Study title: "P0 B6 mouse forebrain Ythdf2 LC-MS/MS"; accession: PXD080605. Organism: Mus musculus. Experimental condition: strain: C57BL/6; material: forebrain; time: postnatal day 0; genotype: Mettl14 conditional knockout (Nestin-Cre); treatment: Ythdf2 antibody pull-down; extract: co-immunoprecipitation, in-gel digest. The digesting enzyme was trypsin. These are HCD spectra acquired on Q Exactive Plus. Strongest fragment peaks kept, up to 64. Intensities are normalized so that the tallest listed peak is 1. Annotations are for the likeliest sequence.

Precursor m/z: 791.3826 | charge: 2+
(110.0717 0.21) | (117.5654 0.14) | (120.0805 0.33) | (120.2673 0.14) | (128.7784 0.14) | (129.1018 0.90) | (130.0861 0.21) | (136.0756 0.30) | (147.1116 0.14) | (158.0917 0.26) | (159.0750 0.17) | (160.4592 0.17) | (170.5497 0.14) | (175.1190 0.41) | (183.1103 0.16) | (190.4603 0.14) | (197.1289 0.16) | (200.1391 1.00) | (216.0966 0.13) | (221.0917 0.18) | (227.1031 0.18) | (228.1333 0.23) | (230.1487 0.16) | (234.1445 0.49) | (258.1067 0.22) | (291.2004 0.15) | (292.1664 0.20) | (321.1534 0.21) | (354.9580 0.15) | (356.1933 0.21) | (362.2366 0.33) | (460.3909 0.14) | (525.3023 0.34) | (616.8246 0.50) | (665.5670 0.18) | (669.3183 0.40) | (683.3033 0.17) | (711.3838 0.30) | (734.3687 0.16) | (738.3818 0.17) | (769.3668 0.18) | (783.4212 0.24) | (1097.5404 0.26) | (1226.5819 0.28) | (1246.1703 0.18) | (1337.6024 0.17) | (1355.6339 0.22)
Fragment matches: 147.1116 [y1] | 234.1445 [y2] | 362.2366 [y3] | 525.3023 [y4] | 711.3838 [y5] | 1097.5404 [y8] | 1226.5819 [y9] | 734.3687 [y11++] | 228.1333 [b2] | 356.1933 [b3] | 129.1018 [y1-H2O] | 130.0861 [y1-NH3] | 1337.6024 [y10-NH3] | 200.1391 [a2] | 136.0756 [imm(Y)]
Suggested sequence: NLQEAE(cam)EWYKSK
Confidence: 0.35
Close rivals: NLQEAEE(cam)WYKSK, probability 0.35
Precursor neutral mass: 1580.751 Da